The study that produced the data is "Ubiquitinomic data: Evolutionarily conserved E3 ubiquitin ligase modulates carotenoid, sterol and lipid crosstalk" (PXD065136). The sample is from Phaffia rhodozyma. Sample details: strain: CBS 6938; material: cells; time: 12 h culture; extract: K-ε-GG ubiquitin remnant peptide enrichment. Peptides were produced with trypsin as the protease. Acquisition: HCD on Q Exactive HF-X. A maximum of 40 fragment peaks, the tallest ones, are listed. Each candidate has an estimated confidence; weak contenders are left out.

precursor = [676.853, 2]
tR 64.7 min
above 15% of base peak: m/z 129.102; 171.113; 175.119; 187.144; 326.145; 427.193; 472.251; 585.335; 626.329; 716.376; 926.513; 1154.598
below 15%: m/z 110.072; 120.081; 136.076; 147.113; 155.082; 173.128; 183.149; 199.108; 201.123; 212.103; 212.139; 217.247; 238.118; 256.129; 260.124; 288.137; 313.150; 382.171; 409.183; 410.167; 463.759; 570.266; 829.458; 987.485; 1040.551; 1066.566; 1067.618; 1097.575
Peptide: TPGGNPLMIPAER
ID confidence: 99%
Theoretical neutral mass: 1351.6918 Da; Explained intensity: 68%; Bonds covered: 10 of 12; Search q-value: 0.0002; Protein's organism: Phaffia rhodozyma; Observed mass: 1351.691 Da; Residues the ladder does not order: P10-E12
What each peak is:
y(1) 175.119
y(4) 472.251
y(5) 585.335
y(6) 716.376
y(7) 829.458
y(8) 926.513
y(8)^2 463.759
y(9) 1040.551
y(10) 1097.575
y(11) 1154.598
y(12)^2 626.329
b(2) 199.108
b(3) 256.129
b(4) 313.150
b(5) 427.193
b(3)-18 238.118
b(5)-18 409.183
b(5)-17 410.167
a(2) 171.113
internal-PG 155.082
internal-NP 212.103
internal-PGGN 326.145